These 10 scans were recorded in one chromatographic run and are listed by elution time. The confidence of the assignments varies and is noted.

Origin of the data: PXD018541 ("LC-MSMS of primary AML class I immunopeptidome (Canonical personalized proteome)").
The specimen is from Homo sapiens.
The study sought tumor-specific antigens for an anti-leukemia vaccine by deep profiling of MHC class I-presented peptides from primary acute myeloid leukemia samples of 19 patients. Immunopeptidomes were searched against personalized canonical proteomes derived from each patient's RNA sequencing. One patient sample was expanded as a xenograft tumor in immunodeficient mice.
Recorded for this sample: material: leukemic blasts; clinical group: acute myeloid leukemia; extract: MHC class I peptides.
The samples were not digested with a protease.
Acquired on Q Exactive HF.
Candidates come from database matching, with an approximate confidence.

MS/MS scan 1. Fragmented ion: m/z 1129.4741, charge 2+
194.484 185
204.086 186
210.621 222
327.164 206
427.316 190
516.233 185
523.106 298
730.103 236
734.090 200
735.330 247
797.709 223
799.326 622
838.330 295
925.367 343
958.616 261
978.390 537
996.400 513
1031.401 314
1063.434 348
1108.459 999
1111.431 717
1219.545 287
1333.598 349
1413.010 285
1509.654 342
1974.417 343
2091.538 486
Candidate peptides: no reliable match

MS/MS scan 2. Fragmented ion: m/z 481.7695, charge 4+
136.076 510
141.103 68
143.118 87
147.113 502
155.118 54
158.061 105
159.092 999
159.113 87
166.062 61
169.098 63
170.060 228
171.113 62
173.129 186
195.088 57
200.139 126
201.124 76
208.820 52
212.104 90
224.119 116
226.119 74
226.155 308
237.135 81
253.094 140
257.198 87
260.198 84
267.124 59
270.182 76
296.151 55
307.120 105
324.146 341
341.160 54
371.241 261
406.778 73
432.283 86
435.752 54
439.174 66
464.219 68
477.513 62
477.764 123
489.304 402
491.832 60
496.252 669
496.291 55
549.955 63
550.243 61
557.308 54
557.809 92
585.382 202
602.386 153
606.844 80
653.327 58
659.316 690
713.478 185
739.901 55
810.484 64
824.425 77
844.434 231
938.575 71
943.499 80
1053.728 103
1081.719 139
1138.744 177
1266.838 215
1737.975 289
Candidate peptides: unassigned

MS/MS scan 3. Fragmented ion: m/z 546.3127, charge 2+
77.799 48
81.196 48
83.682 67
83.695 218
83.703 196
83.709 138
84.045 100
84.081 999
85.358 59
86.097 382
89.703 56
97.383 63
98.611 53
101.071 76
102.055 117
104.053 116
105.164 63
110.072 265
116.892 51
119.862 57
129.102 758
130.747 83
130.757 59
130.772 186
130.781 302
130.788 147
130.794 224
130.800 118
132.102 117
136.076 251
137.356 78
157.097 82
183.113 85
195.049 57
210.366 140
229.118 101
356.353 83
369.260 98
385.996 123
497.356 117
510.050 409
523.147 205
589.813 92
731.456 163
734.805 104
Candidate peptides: unassigned

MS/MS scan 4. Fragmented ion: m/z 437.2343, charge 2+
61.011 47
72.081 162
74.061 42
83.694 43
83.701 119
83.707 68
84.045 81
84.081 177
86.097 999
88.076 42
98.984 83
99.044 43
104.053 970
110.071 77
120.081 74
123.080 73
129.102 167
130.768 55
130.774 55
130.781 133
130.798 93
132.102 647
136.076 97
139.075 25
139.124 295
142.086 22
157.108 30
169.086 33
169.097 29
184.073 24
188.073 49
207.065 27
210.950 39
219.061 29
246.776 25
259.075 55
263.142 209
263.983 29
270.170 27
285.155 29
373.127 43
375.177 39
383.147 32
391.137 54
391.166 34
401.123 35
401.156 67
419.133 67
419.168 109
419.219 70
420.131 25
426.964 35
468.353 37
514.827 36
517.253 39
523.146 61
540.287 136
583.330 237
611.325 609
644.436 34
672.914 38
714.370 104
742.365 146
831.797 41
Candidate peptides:
* RPASAGAML (50%)
Fragment annotation: y1 132.102; y2 263.142; b6 540.287; b7 611.325; b8 742.365; a7 583.330; a8 714.370; internal PA 169.097; immonium L/I 86.097; immonium M 104.053

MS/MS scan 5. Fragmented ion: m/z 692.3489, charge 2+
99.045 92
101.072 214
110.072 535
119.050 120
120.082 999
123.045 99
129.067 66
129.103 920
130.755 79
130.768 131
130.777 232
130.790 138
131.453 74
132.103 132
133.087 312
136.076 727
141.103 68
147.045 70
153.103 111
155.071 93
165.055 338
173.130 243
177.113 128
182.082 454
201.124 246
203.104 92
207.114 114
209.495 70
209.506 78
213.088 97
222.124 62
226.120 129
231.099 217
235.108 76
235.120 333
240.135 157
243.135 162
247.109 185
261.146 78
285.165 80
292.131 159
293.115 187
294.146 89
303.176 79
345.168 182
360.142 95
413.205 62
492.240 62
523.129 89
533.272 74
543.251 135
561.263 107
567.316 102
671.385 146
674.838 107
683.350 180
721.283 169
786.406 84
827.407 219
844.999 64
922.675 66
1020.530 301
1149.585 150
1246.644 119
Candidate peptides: none found

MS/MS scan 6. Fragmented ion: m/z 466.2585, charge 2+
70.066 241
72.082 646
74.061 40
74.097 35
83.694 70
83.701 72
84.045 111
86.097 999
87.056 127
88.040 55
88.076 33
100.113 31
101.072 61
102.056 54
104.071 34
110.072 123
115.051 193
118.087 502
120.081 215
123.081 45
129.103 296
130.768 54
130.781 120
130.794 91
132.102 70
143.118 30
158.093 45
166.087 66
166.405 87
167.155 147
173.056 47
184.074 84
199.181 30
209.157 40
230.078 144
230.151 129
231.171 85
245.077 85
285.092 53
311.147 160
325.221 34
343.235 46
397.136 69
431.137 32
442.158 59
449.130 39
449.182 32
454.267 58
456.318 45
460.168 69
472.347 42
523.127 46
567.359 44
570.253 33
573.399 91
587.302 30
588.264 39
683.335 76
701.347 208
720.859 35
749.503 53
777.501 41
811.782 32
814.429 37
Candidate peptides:
* GGDETKLLV (95%)
Elemental formula: C40H70N10O15; Intensity explained: 58%; Organism: Homo sapiens; Residues the ladder does not order: none
Fragment annotation: y1 118.087; y2 231.171; y4 472.347; y5 573.399; b2 115.051; b3 230.078; b5 460.168; b6 588.264; b7 701.347; b8 814.429; b5-H2O 442.158; b6-H2O 570.253; b7-H2O 683.335; a2 87.056; internal GD 173.056; internal TK 230.151; internal DE 245.077; internal TKL-H2O 325.221; internal TKL 343.235; internal TKLL 456.318; immonium V 72.082; immonium T 74.061; immonium E-H2O 84.045; immonium L/I 86.097; immonium D 88.040; immonium E 102.056

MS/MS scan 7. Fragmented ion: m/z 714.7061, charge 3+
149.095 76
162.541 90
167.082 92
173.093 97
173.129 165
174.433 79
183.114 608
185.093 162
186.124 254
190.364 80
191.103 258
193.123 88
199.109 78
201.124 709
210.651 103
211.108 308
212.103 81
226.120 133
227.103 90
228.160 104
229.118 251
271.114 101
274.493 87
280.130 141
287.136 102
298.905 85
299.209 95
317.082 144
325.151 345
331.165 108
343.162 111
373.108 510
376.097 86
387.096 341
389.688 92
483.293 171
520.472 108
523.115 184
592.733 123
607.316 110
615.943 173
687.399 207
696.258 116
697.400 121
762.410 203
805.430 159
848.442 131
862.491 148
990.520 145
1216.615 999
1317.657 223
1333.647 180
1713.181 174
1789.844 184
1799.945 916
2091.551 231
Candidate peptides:
* EVNPSLGKTPEEVTRTVNTA (90%)
Elemental formula: C90H152N26O34; Intensity explained: 51%; Organism: Homo sapiens; Residues the ladder does not order: E1-V2, P4-K8, P10-E11, E12-V13, T14-N18, T19-A20
Fragment annotation: y2 191.103; y7 762.410; y9 990.520; y11 1216.615; y12 1317.657; y17 1799.945; b2 229.118; b3 343.162; y2-H2O 173.093; y3-H2O 287.136; b2-H2O 211.108; b3-H2O 325.151; a2 201.124; internal PS-H2O 167.082; internal PS 185.093; internal GK 186.124; internal TP 199.109; internal NP 212.103; internal PE 227.103; internal LGK 299.209; internal PSLGK 483.293

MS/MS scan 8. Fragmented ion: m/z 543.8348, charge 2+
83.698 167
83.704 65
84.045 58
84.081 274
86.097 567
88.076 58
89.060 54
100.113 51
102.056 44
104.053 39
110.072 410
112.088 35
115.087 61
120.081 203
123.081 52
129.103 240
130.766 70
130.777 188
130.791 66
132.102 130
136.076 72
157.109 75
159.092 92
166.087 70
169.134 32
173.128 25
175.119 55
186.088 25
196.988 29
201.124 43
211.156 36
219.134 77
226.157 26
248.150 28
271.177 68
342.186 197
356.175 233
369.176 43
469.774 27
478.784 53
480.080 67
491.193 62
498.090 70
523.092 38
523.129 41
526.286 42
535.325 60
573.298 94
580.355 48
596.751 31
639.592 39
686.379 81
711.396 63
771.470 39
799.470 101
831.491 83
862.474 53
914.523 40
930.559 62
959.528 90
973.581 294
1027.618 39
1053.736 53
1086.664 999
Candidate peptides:
* RVTSELLRL (95%)
Elemental formula: C47H87N15O14; Intensity explained: 36%; Organism: Homo sapiens; Residues the ladder does not order: T3-E5
Fragment annotation: y1 132.102; y7 831.491; y8 930.559; b5 573.298; b6 686.379; b7 799.470; y2-NH3 271.177; b8-NH3^2+ 469.774; a7 771.470; parent-NH3^2+ 535.325; parent 1086.664; immonium E-H2O 84.045; immonium L/I 86.097; immonium E 102.056; immonium R-NH3 112.088

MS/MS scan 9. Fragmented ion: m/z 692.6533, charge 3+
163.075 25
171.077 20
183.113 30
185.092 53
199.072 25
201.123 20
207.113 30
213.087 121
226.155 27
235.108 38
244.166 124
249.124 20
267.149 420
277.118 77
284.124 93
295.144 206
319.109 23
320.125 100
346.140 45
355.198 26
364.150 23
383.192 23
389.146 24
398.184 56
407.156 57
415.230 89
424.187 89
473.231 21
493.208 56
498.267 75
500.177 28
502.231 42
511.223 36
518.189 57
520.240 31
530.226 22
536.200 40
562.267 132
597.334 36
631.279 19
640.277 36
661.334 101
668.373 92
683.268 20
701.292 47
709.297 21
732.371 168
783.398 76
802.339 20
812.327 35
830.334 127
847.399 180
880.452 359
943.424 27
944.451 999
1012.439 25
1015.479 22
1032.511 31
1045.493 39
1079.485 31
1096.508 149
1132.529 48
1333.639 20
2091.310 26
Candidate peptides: none found

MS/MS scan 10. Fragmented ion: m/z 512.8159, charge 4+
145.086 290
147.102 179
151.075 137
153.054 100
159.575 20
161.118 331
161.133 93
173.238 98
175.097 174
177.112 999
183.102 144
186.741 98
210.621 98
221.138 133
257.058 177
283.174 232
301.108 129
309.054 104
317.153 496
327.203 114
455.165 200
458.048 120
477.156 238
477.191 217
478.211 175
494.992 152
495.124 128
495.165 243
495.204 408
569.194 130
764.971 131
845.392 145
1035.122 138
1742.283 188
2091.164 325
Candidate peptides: no peptide assigned